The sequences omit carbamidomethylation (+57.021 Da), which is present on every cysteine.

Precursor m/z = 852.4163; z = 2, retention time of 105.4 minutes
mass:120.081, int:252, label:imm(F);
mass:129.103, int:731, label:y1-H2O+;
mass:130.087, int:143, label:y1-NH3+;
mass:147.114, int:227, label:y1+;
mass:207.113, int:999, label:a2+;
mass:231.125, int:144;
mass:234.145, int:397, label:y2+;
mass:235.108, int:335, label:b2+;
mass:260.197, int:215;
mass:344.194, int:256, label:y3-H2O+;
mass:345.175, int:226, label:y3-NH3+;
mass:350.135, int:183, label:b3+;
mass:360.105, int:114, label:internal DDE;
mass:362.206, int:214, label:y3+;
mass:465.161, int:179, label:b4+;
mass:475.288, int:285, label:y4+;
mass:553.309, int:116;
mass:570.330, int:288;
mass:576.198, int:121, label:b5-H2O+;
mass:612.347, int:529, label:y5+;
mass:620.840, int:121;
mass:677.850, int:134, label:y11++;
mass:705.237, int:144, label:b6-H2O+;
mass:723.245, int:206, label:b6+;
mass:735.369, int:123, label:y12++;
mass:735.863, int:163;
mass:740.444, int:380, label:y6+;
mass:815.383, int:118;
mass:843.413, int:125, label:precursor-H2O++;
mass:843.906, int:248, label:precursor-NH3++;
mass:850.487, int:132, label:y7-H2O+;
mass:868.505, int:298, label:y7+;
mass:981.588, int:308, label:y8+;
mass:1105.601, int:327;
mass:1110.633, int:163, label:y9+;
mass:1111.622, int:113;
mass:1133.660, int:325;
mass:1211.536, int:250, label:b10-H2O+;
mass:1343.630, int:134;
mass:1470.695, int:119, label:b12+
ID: SFDDEEIQKHLQSK
Estimated confidence: firm, 99%
Next best: nothing close
Monoisotopic mass: 1702.8162 Da; Explained intensity: 79%; Precursor neutral mass: 1702.818 Da; Order not shown by the fragments: S1-F2

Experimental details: This one is from Homo sapiens. Conditions of this sample: material: cell line; strain: PEO1. Protein digestion was performed with trypsin. Fragmentation used: HCD.